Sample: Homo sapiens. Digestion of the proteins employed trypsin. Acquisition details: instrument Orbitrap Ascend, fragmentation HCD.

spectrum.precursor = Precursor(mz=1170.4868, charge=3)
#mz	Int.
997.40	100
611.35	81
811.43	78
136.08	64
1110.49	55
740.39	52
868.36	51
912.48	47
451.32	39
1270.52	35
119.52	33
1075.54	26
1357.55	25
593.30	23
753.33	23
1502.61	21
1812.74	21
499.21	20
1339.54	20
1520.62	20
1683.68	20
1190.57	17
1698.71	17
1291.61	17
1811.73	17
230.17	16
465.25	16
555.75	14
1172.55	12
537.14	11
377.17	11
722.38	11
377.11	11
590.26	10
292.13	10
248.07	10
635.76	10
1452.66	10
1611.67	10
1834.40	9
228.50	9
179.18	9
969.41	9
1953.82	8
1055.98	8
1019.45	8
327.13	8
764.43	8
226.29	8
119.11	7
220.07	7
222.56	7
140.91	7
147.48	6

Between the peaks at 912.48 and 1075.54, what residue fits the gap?
The interval measures 163.06 and matches tyrosine (Y), residue mass 163.06.

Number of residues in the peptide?
22 amino acid residues.

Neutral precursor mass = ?
3508.439 Da, i.e. (m/z − 1.00728) × 3.

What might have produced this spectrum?
* [TMTpro]-C[Carbamidomethyl]QC[Carbamidomethyl]DELC[Carbamidomethyl]SYYQSC[Carbamidomethyl]C[Carbamidomethyl]TDYTAEC[Carbamidomethyl]K[TMTpro]: 99%

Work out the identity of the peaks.
136.08 -> immonium Y, 248.07 -> int C[Carbamidomethyl]S, 292.13 -> int YQ, 327.13 -> int YY, 377.11 -> int C[Carbamidomethyl]TD, 451.32 -> y1, 465.25 -> b1, 537.14 -> int C[Carbamidomethyl]C[Carbamidomethyl]TD, 593.30 -> b2, 611.35 -> y2, 722.38 -> y3-H2O, 740.39 -> y3, 753.33 -> b3, 811.43 -> y4, 868.36 -> b4, 912.48 -> y5, 969.41 -> a5, 997.40 -> b5, 1075.54 -> y6, 1110.49 -> b6, 1172.55 -> y7-H2O, 1190.57 -> y7, 1270.52 -> b7, 1291.61 -> y8, 1339.54 -> b8-H2O, 1357.55 -> b8, 1502.61 -> b9-H2O, 1520.62 -> b9, 1611.67 -> y10, 1683.68 -> b10, 1698.71 -> y11, 1811.73 -> b11, 1812.74 -> b11 M+1

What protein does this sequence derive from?
Vitronectin (VTN, P04004), residues 38 to 59.